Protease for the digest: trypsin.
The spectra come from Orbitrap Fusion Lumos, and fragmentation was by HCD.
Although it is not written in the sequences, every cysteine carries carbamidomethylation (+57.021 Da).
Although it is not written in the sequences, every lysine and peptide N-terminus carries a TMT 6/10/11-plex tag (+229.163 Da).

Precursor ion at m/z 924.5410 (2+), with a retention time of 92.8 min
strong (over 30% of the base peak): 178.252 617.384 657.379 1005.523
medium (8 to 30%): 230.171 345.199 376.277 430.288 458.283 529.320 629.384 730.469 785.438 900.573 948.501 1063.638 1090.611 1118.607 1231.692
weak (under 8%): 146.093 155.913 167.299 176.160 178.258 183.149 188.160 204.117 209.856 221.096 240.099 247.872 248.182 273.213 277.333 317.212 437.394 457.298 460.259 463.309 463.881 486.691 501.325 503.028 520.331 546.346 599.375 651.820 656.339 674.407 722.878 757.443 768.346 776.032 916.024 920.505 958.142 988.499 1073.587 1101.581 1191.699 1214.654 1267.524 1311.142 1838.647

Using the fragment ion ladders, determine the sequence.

The precursor's neutral mass is 1847.067 Da, given m/z 924.5410 and charge 2+.

y series | from C-terminus | start H2O + H+ (19.018):
y1 376.277: +357.259 = K(+229.16)
y2 463.309: +87.032 = S
y3 520.331: +57.022 = G
y4 617.384: +97.053 = P
y5 730.469: +113.085 = L/I
y7 900.573: +170.104 = maybe A + V, or G + L/I; order not shown
y8 1063.638: +163.065 = Y
y9 1191.699: +128.061 = Q
Going from the last y ion to the whole peptide (MH+): 656.38 = a stretch of undetermined residues

b series | from N-terminus | start H+ (1.007):
b1 345.199: +344.192 = D with the terminal +229.16
b2 458.283: +113.084 = L/I
b3 529.320: +71.037 = A
b4 657.379: +128.059 = Q
b5 785.438: +128.059 = Q
b6 948.501: +163.063 = Y
b7 1005.523: +57.022 = G
b8 1118.607: +113.084 = L/I
b9 1231.692: +113.085 = L/I

Assigned peptide DLAQQYGILPGSK, theoretical mass 1847.056 Da. The steps do not tell L from I, so the letters chosen there are not shown by the ladders.

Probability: 99%
Matched peaks: y(4) 617.384, b(7) 1005.523, b(4) 657.379, b(1) 345.199, whole tag 230.171, b(5) 785.438, b(3) 529.320, y(5) 730.469, b(8) 1118.607, b(2) 458.283, b(6) 948.501, b(9) 1231.692, y(1) 376.277, a(8) 1090.611, y(7) 900.573, y(8) 1063.638, a(2) 430.288, a(4) 629.384, a(5) 757.443, a(3) 501.325, y(2) 463.309, y(3) 520.331, y(4)-18 599.375, a(6) 920.505, y(9) 1191.699, b(7)-17 988.499, b(8)-17 1101.581, p-17^2 916.024